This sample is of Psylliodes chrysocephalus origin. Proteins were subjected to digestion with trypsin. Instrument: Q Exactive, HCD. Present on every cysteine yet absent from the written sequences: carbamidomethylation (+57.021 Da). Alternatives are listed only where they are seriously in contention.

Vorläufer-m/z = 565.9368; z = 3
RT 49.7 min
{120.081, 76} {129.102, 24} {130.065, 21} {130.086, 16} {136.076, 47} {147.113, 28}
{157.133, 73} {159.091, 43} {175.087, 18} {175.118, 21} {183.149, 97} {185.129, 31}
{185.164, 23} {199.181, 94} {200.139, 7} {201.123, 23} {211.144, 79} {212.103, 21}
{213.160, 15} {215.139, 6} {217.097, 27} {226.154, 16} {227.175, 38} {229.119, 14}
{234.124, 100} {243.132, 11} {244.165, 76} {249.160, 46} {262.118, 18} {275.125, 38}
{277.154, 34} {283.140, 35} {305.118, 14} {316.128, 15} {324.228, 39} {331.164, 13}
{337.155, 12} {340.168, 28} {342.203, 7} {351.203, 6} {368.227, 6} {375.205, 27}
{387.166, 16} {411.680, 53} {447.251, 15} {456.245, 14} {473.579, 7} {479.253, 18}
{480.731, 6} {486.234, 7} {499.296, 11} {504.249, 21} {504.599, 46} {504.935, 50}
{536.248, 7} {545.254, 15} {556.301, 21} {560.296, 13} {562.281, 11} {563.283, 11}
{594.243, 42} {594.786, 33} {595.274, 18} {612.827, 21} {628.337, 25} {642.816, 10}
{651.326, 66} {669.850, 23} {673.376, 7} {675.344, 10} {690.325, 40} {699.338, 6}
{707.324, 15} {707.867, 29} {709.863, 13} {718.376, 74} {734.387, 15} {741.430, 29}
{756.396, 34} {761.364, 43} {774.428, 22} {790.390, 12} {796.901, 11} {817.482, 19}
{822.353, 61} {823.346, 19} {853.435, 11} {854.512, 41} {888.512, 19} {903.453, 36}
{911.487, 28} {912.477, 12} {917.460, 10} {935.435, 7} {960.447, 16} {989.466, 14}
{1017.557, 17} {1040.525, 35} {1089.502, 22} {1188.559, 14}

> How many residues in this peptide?
Number of residues: 14.

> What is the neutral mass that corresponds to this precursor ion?
Subtract 1.00728 from the m/z and multiply the result by 3: 1694.789 Da.

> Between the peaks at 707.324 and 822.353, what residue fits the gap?
The difference is 115.029, which corresponds to aspartate (D), residue mass 115.027.

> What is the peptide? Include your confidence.
HHFDGIDLAWEMPK, probability 0.99

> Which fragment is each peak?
{"120.08": "Imm-F", "129.10": "y1-H2O", "130.09": "y1-NH3", "147.11": "y1", "159.09": "Imm-W", "226.15": "y2-H2O", "244.17": "y2", "275.13": "b2", "337.16": "y5-NH3^2", "342.20": "internal-IDL", "375.21": "y3", "387.17": "internal-AWE", "411.68": "b7^2", "486.23": "y4-H2O", "504.25": "y4", "594.24": "b5", "690.33": "y5", "707.32": "b6", "761.36": "y6", "822.35": "b7", "935.44": "b8", "989.47": "y8"}